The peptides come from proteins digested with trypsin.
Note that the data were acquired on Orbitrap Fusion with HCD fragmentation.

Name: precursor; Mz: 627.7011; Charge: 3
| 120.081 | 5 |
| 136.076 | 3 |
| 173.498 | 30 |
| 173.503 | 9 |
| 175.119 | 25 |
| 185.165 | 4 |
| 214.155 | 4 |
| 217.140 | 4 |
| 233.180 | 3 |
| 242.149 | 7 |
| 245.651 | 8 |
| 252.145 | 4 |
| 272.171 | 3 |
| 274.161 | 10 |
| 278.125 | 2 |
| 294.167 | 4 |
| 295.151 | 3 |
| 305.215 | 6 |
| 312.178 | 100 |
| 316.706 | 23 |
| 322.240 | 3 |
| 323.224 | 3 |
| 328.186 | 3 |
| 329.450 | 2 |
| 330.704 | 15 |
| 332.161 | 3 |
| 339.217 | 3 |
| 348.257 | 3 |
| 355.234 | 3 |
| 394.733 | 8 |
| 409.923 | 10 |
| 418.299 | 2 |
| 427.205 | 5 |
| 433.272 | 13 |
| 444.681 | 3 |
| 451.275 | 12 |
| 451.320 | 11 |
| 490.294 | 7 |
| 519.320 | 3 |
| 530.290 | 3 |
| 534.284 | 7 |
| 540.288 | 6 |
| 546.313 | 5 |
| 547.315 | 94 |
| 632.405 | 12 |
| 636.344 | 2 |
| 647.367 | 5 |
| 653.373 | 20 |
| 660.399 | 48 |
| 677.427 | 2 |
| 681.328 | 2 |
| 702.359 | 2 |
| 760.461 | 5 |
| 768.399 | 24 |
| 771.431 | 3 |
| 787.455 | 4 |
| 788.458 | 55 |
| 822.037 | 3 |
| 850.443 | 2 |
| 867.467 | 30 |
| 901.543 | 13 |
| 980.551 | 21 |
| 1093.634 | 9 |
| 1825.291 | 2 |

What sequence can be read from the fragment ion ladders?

The precursor m/z of 627.7011 at charge 3+ translates to a neutral mass of 1880.081 Da.

With water plus a proton (19.018) as the starting point, the y ladder from the C-terminus reads:
y1 175.119: +156.101 = R
y2 312.178: +137.059 = H
y3 427.205: +115.027 = D
y4 540.288: +113.083 = L/I
y5 653.373: +113.085 = L/I
y6 768.399: +115.026 = D
y7 867.467: +99.068 = V
y8 980.551: +113.084 = L/I
y9 1093.634: +113.083 = L/I
Going from the last y ion to the whole peptide (MH+): 787.45 = an open gap

The b ladder begins at 1.007 (a proton) and is read from the N-terminus:
b1 433.272: +432.265 = Q with the terminal +304.21
b2 490.294: +57.022 = G
b3 547.315: +57.021 = G
b4 660.399: +113.084 = L/I
b5 788.458: +128.059 = Q
b6 901.543: +113.085 = L/I

The peptide matched here is (tmtpro)-QGGIQLLVDLLDHR; its mass is calculated as 1880.080 Da. These steps cannot tell L from I.

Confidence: almost certain
Annotation: 175.119 = y1 | 214.155 = IQ-CO internal | 242.149 = IQ internal | 294.167 = y2-H2O | 295.151 = y2-NH3 | 305.215 = whole tag | 312.178 = y2 | 328.186 = LVD internal | 355.234 = IQL internal | 427.205 = y3 | 433.272 = b1 | 490.294 = b2 | 519.320 = a3 | 530.290 = b3-NH3 | 540.288 = y4 | 547.315 = b3 | 632.405 = a4 | 636.344 = y5-NH3 | 653.373 = y5 | 660.399 = b4 | 760.461 = a5 | 768.399 = y6 | 771.431 = b5-NH3 | 788.458 = b5 | 850.443 = y7-NH3 | 867.467 = y7 | 901.543 = b6 | 980.551 = y8 | 1093.634 = y9